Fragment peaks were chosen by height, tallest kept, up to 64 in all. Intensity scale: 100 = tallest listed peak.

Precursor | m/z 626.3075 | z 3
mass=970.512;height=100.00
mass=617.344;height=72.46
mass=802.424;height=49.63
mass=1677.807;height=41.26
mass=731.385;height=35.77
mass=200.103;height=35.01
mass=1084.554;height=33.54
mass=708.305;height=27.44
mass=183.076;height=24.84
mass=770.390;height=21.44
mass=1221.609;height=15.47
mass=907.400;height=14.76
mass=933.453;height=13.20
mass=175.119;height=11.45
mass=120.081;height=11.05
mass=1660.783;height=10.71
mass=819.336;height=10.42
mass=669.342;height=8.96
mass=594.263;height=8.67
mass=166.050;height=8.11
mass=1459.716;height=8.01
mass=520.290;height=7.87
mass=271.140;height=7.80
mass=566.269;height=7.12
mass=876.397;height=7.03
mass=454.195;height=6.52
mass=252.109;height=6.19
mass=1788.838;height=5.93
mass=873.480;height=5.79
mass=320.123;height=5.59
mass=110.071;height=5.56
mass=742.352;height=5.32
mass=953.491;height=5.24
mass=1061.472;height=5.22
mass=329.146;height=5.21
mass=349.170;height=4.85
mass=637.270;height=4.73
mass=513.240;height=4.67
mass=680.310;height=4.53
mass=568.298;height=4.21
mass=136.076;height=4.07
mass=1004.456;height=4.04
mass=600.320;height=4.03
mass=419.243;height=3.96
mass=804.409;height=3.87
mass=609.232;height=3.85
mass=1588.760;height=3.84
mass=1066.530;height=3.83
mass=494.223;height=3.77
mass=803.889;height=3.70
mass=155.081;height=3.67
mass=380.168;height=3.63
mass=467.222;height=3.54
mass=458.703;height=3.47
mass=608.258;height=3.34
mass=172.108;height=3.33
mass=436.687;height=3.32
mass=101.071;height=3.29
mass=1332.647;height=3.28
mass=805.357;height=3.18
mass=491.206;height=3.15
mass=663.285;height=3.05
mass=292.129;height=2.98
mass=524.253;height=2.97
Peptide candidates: {"AQAEQQHNPAANPTMIR": 0.99}
PTMs: none
Molecular formula: C77H125N27O26S
Calculated monoisotopic mass: 1875.9010 Da
Error: -0.2 ppm
Share of listed intensity explained: 70%
Measured neutral mass: 1875.901 Da
Order not fixed by the main ion series: A1-Q2, E4-Q6, M15-I16
Peak labels: 101.07: imm(Q), 110.07: imm(H), 172.11: a2, 175.12: y1, 183.08: b2-NH3, 200.10: b2, 252.11: internal HN, 271.14: b3, 329.15: internal QAE, 380.17: internal QHN, 419.24: y3, 520.29: y4, 600.32: y5-NH3, 617.34: y5, 731.39: y6, 802.42: y7, 803.89: y14^2+, 907.40: b8, 953.49: y9-NH3, 970.51: y9, 1004.46: b9, 1084.55: y10, 1221.61: y11, 1332.65: y12-NH3, 1459.72: y13-H2O, 1588.76: y14-H2O, 1660.78: y15-NH3, 1677.81: y15, 1788.84: y16-NH3

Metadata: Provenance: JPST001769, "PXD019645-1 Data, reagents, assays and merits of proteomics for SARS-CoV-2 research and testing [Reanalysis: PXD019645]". The proteins underwent trypsin digestion. Instrument used: Orbitrap Fusion Lumos.